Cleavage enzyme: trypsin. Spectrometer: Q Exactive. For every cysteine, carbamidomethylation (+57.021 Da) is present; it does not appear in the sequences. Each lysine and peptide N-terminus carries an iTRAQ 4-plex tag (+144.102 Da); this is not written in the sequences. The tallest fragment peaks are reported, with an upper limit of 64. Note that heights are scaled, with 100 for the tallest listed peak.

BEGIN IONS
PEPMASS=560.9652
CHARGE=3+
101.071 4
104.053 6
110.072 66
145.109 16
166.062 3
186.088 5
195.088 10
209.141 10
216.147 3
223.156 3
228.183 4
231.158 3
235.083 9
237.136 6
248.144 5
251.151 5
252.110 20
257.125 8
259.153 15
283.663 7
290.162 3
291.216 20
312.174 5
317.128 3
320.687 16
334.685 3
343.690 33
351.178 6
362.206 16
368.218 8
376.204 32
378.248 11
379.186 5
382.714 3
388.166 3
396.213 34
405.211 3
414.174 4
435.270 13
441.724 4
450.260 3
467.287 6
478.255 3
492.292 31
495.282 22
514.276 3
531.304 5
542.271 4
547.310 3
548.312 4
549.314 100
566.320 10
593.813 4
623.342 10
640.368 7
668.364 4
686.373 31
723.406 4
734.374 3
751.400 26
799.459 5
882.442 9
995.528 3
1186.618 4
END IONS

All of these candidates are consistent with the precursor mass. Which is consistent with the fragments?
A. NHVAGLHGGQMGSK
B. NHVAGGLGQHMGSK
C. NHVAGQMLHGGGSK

C
Matched b and y ions: 15 for A, 13 for B and 23 for C.

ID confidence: 99%
Peak assignments: Imm-Q (101.071), Imm-M (104.053), Imm-H (110.072), cleaved tag (145.109), int(GQ) (186.088), int(HG) (195.088), int(HV-CO) (209.141), int(LH-CO) (223.156), a1 (231.158), int(HV) (237.136), b3^2 (248.144), int(LH) (251.151), int(HGG) (252.110), int(AGQ) (257.125), b1 (259.153), b4^2 (283.663), y1 (291.216), b5^2 (312.174), int(GQM) (317.128), y6-H2O^2 (334.685), y6^2 (343.690), a2 (368.218), b6^2 (376.204), y2 (378.248), b2-NH3 (379.186), int(AGQM) (388.166), b2 (396.213), y3 (435.270), b7^2 (441.724), a3 (467.287), b3-NH3 (478.255), y4 (492.292), b3 (495.282), y5-H2O (531.304), b4-H2O (548.312), y5 (549.314), b4 (566.320), y11^2 (593.813), b5 (623.342), y6-H2O (668.364), y6 (686.373), a6 (723.406), b6-NH3 (734.374), b6 (751.400), y7 (799.459), b7 (882.442), b8 (995.528), y11 (1186.618)